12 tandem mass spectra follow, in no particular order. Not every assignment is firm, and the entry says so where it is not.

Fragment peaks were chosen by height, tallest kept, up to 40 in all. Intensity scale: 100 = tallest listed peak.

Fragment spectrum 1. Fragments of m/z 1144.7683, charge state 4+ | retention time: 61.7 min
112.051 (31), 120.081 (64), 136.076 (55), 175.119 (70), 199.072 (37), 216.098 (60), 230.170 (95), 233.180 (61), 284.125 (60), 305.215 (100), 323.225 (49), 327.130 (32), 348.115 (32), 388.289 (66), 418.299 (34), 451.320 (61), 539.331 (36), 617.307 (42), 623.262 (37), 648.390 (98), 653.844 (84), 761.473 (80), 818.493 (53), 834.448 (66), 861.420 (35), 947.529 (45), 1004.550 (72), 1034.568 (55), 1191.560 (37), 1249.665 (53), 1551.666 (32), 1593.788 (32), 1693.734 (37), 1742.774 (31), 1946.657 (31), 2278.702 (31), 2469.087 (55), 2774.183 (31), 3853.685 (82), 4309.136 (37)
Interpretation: not identified

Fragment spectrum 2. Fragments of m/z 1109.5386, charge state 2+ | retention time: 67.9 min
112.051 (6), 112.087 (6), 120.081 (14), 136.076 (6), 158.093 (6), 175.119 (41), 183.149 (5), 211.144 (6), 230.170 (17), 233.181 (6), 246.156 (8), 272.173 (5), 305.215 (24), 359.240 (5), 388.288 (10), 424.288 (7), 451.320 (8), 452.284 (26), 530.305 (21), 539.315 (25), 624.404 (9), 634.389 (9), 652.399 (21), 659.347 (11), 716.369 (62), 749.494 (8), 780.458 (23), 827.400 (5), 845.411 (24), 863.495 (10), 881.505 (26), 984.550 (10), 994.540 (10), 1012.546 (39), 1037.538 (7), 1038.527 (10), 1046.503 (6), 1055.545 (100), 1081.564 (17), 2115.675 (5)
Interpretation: no reliable match

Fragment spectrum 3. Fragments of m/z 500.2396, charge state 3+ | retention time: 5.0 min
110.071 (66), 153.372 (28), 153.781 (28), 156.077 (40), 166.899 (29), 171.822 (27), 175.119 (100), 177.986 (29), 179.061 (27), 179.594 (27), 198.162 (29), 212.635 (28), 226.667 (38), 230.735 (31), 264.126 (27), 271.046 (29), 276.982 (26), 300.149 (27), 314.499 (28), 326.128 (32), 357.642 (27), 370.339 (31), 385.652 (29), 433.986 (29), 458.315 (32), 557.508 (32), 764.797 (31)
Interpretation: no reliable match

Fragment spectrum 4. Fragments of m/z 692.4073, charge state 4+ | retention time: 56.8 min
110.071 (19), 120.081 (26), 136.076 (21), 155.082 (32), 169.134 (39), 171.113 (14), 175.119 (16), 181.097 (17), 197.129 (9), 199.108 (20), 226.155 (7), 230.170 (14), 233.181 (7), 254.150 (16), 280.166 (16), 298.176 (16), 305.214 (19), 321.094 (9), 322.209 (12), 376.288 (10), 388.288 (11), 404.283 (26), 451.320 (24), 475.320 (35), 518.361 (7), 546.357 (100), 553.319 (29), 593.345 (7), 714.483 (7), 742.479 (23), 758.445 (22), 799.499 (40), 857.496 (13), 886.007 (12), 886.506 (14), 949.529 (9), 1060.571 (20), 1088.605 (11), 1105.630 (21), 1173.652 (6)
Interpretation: no reliable match

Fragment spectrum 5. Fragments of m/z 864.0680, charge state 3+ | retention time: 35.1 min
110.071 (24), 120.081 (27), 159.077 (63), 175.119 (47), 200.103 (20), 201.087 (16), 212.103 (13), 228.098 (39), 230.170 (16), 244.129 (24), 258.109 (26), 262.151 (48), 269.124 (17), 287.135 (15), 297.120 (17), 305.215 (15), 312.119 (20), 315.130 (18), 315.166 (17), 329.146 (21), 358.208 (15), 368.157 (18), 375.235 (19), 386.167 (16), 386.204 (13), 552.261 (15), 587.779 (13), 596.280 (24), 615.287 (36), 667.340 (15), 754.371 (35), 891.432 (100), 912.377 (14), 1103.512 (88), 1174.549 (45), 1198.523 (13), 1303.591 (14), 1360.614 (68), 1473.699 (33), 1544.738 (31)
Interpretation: no peptide assigned

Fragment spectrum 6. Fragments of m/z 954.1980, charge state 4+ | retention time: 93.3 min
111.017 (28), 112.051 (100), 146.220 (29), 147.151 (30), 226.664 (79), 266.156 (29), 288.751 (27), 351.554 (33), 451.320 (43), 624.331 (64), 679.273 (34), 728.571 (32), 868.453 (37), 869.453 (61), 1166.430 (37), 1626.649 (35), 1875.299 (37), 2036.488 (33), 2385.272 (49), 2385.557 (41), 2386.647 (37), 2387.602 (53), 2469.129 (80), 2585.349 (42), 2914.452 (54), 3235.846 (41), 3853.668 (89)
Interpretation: no reliable match

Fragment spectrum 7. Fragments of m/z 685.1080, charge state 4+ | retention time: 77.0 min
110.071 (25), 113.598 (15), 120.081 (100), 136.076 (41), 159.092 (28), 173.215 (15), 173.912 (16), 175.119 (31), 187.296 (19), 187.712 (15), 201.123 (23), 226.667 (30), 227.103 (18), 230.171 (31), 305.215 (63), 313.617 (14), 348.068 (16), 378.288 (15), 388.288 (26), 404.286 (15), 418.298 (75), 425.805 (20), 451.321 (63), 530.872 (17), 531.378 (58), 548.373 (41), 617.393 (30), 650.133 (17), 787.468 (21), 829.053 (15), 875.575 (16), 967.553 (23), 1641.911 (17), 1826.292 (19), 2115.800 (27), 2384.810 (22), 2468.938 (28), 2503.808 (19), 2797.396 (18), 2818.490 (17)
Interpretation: not identified

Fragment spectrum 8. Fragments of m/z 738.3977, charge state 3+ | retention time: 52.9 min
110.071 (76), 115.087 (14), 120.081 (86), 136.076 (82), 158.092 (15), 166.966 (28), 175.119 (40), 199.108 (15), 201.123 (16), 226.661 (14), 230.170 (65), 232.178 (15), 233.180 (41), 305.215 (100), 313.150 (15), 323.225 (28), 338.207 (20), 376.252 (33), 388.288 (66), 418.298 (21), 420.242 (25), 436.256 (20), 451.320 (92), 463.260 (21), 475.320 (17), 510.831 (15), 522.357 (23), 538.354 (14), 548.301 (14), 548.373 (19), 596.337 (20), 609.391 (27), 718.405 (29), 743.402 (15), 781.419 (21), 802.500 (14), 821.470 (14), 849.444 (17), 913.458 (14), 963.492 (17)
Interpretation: no reliable match

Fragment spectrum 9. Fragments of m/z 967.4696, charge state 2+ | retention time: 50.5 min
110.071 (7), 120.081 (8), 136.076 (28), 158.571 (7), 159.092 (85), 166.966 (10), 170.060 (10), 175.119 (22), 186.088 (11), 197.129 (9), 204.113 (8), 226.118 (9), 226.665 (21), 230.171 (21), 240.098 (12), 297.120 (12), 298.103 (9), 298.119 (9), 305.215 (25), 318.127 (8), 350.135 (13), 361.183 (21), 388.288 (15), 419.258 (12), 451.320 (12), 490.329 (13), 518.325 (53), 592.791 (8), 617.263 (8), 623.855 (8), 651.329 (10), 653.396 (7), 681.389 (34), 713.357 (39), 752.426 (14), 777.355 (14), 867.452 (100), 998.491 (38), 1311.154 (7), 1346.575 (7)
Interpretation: no reliable match

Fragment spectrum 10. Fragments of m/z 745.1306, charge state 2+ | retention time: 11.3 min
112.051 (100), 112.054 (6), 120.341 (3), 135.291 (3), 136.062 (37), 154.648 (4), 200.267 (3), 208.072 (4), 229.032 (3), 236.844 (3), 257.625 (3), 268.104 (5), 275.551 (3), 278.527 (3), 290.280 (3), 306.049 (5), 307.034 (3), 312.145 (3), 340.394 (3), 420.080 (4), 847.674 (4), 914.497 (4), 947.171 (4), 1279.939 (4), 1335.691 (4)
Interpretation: not identified

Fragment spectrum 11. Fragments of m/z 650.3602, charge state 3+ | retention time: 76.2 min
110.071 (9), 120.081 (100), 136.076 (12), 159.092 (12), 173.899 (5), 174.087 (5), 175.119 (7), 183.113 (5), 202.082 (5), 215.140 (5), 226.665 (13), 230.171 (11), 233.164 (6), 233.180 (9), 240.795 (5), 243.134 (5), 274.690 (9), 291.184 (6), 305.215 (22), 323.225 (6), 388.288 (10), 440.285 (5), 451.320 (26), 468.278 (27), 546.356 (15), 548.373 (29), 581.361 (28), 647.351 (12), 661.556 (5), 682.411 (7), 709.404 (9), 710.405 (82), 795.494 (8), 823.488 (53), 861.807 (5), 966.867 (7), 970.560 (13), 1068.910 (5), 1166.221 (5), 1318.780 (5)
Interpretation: none found

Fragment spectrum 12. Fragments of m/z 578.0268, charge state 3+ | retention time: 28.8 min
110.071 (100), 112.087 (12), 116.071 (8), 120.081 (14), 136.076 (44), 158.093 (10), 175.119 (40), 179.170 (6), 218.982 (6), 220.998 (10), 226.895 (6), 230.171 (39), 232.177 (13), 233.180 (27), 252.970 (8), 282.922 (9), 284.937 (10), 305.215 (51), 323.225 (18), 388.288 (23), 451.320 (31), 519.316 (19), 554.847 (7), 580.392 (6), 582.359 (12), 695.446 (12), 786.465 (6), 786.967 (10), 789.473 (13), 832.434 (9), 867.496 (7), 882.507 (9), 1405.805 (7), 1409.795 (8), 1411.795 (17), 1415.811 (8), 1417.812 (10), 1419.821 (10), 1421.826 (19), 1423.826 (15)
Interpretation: [TMTpro]-K[TMTpro]QGDLMK[TMTpro]
Match probability: 0.80
Peak identities:
| m/z | ion |
|---|---|
| 305.215 | intact tag |
| 451.320 | y1 |
| 519.316 | b4++ |
| 582.359 | y2 |
| 695.446 | y3 |
| 867.496 | y5 |

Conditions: The sample originates from Homo sapiens. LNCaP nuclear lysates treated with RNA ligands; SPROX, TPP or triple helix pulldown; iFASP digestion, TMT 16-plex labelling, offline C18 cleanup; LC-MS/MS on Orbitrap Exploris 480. Recorded for this sample: strain: LNCaP; material: nuclear lysate. Proteolysis was carried out with trypsin. The instrument in this experiment was Orbitrap Exploris 480; ions were fragmented by HCD.